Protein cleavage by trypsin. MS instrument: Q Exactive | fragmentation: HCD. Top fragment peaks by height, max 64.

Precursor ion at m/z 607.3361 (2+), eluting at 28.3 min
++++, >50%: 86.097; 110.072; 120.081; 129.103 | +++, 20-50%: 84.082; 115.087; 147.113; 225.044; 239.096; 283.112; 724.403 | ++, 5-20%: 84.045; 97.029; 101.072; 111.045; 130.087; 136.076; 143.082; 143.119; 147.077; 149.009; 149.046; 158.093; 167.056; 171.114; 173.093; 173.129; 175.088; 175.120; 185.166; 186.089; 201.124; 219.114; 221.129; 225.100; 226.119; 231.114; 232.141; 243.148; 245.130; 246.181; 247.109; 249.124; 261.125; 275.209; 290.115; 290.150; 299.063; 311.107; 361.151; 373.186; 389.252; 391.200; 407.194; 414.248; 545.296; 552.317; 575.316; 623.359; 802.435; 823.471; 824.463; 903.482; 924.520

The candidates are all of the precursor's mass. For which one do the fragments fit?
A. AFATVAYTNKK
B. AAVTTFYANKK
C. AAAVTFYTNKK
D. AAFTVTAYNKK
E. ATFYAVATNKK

D, namely AAFTVTAYNKK. b and y ions matched in the spectrum: 9 for A, 5 for B, 4 for C, 11 for D and 4 for E.

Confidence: near certain
Labelled peaks:
147.113: y(1)
275.209: y(2)
389.252: y(3)
552.317: y(4)
623.359: y(5)
724.403: y(6)
823.471: y(7)
924.520: y(8)
143.082: b(2)
290.150: b(3)
391.200: b(4)
129.103: y(1)-18
130.087: y(1)-17
373.186: b(4)-18
115.087: a(2)
84.082: immonium K-17
120.081: immonium F
136.076: immonium Y